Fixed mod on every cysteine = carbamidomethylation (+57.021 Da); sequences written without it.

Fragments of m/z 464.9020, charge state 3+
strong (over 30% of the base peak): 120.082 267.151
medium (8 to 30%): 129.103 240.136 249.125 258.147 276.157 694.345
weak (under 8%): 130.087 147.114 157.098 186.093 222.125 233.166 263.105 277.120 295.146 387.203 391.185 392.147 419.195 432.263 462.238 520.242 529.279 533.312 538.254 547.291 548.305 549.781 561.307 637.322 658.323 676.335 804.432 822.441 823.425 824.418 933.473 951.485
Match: FFFEKGVFDEK
Certainty: 99%
Not ruled out: nothing close
Mods: none
Chemical formula: C69H93N13O18
Theoretical neutral mass: 1391.6762 Da
Precursor error: +5.7 ppm
From protein: Phytanoyl-CoA dioxygenase domain-containing protein 1 (PHYHD1, Q5SRE7)
Residues: 79-89
Residues whose order the peaks leave open: none
Assigned peaks:
120.082,imm(F)
267.151,a2
258.147,y2-18
129.103,y1-18
694.345,y6
276.157,y2
249.125,int. FE-28
538.254,y4
822.441,y7
295.146,b2
147.114,y1
130.087,y1-17
391.185,y3
676.335,y6-18
277.120,int. FE
263.105,int. FD
951.485,y8
549.781,y9^2+
432.263,int. KGVF
520.242,y4-18
637.322,y5
462.238,int. FEKG
157.098,int. GV
392.147,int. FDE
933.473,y8-18
419.195,int. GVFD
804.432,y7-18

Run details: The sample was prepared from Homo sapiens. Protein digestion was performed with trypsin. These are HCD spectra.